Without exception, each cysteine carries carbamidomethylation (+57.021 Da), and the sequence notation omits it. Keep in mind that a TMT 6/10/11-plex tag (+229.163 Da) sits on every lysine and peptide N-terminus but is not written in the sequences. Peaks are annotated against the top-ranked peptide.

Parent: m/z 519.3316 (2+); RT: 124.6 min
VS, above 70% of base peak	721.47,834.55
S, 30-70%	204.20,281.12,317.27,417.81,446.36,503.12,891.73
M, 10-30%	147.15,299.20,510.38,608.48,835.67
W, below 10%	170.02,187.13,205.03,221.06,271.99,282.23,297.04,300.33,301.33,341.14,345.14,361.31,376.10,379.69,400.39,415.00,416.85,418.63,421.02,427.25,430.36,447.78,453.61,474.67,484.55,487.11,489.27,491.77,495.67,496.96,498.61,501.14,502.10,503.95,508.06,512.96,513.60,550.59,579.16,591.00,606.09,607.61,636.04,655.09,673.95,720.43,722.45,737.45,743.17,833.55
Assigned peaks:
147.15 y1
204.20 y2
317.27 y3
430.36 y4
737.45 y7
301.33 b1
608.48 b4
721.47 b5
834.55 b6
891.73 b7
187.13 y2-NH3
299.20 y3-H2O
510.38 precursor-H2O++
722.45 b5 isotope
835.67 b6 isotope
Candidate: APPLLIGQ
Probability correct: 0.99
Lower-ranked matches: n/a
Modified residues: only the fixed ones; Molecular formula: C46[13C]4H85N10[15N]O12; Monoisotopic mass: 1036.6484 Da; Mass error: +0.3 ppm; Species: Paratrimastix pyriformis; Cleavage: one end was not made by the enzyme; Stretches of unproven order: P2-L4

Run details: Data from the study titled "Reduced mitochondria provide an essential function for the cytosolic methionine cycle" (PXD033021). The sample originates from Paratrimastix pyriformis. Recorded for this sample: material: cells; tmt channels: differential centrifugation subcellular fractions (LOPIT). Enzyme: trypsin. The mass spectrometer used was Orbitrap Fusion, with CID as the fragmentation method. Low-resolution MS/MS; allow 0.5 m/z on fragment masses.